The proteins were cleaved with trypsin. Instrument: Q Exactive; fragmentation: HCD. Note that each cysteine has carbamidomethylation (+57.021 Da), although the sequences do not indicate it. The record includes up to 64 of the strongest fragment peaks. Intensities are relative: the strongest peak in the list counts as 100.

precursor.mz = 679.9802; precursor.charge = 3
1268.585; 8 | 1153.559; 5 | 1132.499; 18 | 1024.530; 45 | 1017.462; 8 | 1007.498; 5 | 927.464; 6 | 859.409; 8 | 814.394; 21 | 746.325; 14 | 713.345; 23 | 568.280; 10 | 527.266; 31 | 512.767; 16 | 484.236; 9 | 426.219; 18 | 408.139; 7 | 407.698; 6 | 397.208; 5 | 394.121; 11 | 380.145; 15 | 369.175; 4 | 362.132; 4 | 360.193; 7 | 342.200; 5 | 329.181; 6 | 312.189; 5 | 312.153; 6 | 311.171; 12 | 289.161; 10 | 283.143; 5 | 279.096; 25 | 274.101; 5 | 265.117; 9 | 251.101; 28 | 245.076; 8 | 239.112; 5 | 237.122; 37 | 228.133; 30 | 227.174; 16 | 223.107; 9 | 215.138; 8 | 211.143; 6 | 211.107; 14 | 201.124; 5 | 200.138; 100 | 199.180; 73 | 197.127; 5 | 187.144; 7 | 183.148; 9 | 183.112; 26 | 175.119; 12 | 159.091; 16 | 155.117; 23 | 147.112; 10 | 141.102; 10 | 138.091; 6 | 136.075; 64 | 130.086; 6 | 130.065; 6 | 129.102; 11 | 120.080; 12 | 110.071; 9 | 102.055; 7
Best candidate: NLTYDYDEPLTWTHNR (almost certain)
Modifications: none
Monoisotopic mass: 2036.9228 Da
Intensity explained: 68%
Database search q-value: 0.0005
Neutral mass: 2036.919 Da
Order taken from the database: N1-L2, Y4-Y6, P9-L10
Assigned peaks:
1268.585; 8 (y10) | 1153.559; 5 (y9) | 1132.499; 18 (unassigned) | 1024.530; 45 (y8) | 1017.462; 8 (unassigned) | 1007.498; 5 (y8-NH3) | 927.464; 6 (unassigned) | 859.409; 8 (unassigned) | 814.394; 21 (y6) | 746.325; 14 (unassigned) | 713.345; 23 (y5) | 568.280; 10 (y9-H2O 2+) | 527.266; 31 (y4) | 512.767; 16 (y8 2+) | 484.236; 9 (unassigned) | 426.219; 18 (y3) | 408.139; 7 (internal YDE) | 407.698; 6 (y6 2+) | 397.208; 5 (unassigned) | 394.121; 11 (internal DYD) | 380.145; 15 (internal TYD) | 369.175; 4 (unassigned) | 362.132; 4 (internal TYD-H2O) | 360.193; 7 (unassigned) | 342.200; 5 (unassigned) | 329.181; 6 (b3) | 312.189; 5 (internal PLT) | 312.153; 6 (b3-NH3) | 311.171; 12 (b3-H2O) | 289.161; 10 (y2) | 283.143; 5 (unassigned) | 279.096; 25 (internal YD) | 274.101; 5 (unassigned) | 265.117; 9 (internal TY) | 251.101; 28 (internal YD-CO) | 245.076; 8 (internal DE) | 239.112; 5 (internal TH) | 237.122; 37 (internal TY-CO) | 228.133; 30 (b2) | 227.174; 16 (unassigned) | 223.107; 9 (unassigned) | 215.138; 8 (internal LT) | 211.143; 6 (internal PL) | 211.107; 14 (b2-NH3) | 201.124; 5 (unassigned) | 200.138; 100 (a2) | 199.180; 73 (unassigned) | 197.127; 5 (internal LT-H2O) | 187.144; 7 (internal LT-CO) | 183.148; 9 (internal PL-CO) | 183.112; 26 (unassigned) | 175.119; 12 (y1) | 159.091; 16 (immonium W) | 155.117; 23 (unassigned) | 147.112; 10 (unassigned) | 141.102; 10 (unassigned) | 138.091; 6 (unassigned) | 136.075; 64 (immonium Y) | 130.086; 6 (unassigned) | 130.065; 6 (unassigned) | 129.102; 11 (unassigned) | 120.080; 12 (unassigned) | 110.071; 9 (immonium H) | 102.055; 7 (immonium E)